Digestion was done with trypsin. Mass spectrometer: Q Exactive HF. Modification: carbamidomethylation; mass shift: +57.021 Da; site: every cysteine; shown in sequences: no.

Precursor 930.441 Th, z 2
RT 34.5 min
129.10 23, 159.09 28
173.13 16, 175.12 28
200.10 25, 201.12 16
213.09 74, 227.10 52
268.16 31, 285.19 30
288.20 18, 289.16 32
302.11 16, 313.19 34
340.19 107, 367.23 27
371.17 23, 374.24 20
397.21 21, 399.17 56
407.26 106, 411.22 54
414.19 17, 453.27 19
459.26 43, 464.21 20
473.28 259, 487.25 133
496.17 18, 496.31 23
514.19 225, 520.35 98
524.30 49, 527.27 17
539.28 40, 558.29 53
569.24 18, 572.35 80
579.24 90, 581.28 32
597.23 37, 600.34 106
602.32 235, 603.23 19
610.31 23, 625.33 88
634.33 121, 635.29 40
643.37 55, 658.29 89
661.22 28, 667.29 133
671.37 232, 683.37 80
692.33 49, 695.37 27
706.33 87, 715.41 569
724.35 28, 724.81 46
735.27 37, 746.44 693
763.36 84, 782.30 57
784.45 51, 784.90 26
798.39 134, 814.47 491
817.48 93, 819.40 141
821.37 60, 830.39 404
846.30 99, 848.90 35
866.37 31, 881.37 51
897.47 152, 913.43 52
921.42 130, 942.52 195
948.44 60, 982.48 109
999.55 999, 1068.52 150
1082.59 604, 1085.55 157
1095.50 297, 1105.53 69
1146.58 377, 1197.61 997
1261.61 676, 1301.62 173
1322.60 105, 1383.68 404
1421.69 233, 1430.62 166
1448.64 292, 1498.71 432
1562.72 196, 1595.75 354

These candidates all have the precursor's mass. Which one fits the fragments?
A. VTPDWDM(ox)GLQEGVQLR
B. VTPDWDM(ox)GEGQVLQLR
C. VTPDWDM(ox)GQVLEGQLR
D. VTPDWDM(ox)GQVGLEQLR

VTPDWDM(ox)GQVLEGQLR, listed as C. The b and y ion matches total 11 for A, 10 for B, 14 for C and 12 for D.

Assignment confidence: 99%
Fragment annotation:
m/z 999.55: y9
m/z 1197.61: y11-64
m/z 1261.61: y11
m/z 1082.59: y10-64
m/z 715.41: y6
m/z 814.47: y7
m/z 830.39: y14^2+
m/z 1146.58: y10
m/z 473.28: y4
m/z 602.32: y5
m/z 514.19: internal PDWD
m/z 1562.72: y13
m/z 942.52: y8
m/z 798.39: y14-64^2+
m/z 399.17: internal PDW
m/z 661.22: internal PDWDM(ox)
m/z 159.09: imm(W)
m/z 175.12: y1
m/z 724.35: y12^2+
m/z 288.20: y2
m/z 201.12: b2
m/z 173.13: a2